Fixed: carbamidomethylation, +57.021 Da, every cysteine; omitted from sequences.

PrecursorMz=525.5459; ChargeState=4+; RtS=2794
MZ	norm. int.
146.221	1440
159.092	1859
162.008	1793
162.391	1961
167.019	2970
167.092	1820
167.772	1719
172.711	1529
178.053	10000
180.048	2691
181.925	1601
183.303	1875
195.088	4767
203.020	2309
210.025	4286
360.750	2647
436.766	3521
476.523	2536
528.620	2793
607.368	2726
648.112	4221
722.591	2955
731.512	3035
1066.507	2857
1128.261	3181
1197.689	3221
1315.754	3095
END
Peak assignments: 436.766: y(7)(2+), 607.368: y(10)(2+) +IID, 195.088: b(2) +GH, 167.092: a(2)
Likeliest peptide: GHYTIGKEIIDIVLDRTR
Reliability: 0.30
Alternative assignments: GHYTIGKEIIDLVLDRTR, 0.30
These differ only by I and L, which have the same mass.
Precursor neutral mass: 2098.154 Da

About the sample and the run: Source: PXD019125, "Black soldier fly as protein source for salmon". The sample was obtained from Salmo salar. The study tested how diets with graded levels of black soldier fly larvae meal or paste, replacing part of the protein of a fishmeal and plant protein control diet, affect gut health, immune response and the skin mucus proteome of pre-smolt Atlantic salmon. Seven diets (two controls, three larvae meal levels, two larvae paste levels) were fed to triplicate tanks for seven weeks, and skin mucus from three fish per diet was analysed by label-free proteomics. Sample details: material: skin mucus; time: 7 weeks of feeding. Digest: trypsin. Acquisition: HCD on Q Exactive.